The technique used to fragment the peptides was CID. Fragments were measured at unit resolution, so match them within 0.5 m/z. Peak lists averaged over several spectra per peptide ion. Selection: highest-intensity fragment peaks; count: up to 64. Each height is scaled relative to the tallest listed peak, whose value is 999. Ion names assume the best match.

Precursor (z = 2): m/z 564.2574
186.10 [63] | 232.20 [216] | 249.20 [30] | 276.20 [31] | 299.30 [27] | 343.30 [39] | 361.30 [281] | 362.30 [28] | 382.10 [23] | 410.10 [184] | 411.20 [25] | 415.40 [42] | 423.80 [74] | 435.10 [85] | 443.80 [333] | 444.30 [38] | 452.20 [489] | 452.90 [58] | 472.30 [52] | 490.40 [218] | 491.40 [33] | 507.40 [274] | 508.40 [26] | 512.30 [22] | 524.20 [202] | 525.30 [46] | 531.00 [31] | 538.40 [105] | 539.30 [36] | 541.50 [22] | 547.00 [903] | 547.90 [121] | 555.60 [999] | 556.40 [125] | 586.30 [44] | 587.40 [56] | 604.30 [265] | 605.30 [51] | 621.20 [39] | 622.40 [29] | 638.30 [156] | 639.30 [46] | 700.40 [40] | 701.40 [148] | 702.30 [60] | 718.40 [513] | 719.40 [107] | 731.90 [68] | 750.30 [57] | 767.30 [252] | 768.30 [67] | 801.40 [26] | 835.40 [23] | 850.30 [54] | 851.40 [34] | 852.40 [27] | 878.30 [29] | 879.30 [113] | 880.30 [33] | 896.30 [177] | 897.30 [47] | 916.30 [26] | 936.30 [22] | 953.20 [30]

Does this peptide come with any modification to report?
Yes, it is modified: cyclisation to pyroglutamate on Q1.

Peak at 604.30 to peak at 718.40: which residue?
The peaks are 114.10 apart, matching asparagine (N) with residue mass 114.04.

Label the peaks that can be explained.
555.60 p-18(2+); 718.40 y6; 452.20 y8(2+); 361.30 y3; 604.30 y5; 767.30 b7; 490.40 y4; 232.20 y2; 524.20 b5; 410.10 b4; 896.30 b8; 638.30 b6; 701.40 y6-17; 879.30 b8-17; 719.40 y6 iso1; 768.30 b7 iso1; 702.30 y6-17 iso1; 750.30 b7-17; 472.30 y4-18; 605.30 y5 iso1; 897.30 b8 iso1; 525.30 b5 iso1; 639.30 b6 iso1; 586.30 y5-18; 700.40 y6-18; 621.20 b6-17; 880.30 b8-17 iso1; 491.40 y4 iso1; 878.30 b8-18; 362.30 y3 iso1; 411.20 b4 iso1; 936.30 b9-17

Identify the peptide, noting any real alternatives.
1. Q(pyro)LGQNNEEGR (confidence 0.99)

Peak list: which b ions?
b4, b5, b6, b7 and b8.

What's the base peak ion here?
The ion at m/z 555.60 is p-18(2+), corresponding to the whole peptide after loss of water.

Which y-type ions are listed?
y2, y3, y4, y5, y6 and y8.

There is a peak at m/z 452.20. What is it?
m/z 452.20 is y8(2+): the last 8 residues (GQNNEEGR), charge 2+.